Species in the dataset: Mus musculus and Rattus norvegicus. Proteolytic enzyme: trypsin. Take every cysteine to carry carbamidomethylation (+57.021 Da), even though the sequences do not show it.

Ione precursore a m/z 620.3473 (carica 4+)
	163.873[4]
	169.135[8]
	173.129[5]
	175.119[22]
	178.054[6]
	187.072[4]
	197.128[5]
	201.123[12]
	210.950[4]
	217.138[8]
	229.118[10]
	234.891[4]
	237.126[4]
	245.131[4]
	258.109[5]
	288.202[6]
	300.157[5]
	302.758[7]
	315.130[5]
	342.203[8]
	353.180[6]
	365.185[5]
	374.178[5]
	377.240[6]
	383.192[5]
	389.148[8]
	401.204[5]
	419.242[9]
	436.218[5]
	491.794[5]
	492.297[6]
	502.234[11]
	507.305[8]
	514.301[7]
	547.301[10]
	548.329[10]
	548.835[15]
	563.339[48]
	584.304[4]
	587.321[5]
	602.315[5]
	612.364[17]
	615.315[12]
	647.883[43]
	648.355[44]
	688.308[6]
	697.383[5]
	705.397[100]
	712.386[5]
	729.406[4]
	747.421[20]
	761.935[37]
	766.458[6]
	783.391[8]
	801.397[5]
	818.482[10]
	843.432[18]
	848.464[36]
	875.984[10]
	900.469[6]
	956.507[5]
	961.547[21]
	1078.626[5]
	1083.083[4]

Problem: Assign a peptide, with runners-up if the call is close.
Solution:
1. LMEQLLDILDAQLQALRPIER (prob. 0.99)

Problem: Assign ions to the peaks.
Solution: y1 = 175.12, y4 = 514.30, y8^2+ = 491.79, y9^2+ = 548.33, y10^2+ = 612.36, y11^2+ = 647.88, y12^2+ = 705.40, y13^2+ = 761.94, y14^2+ = 818.48, y15^2+ = 875.98, b2 = 245.13, b3 = 374.18, b4 = 502.23, b5 = 615.32, b7 = 843.43, b8 = 956.51, y6-NH3 = 766.46, y9-NH3 = 1078.63, a2 = 217.14, a5 = 587.32, internal DA = 187.07, internal LD-CO = 201.12, internal LD = 229.12, internal EQ = 258.11, internal LDA = 300.16, internal DAQ = 315.13, internal LLD = 342.20, internal MEQ = 389.15, y8^2+ isotope = 492.30

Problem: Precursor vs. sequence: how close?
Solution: Taking 620.3492 as the calculated m/z, the error equals -3.0 ppm.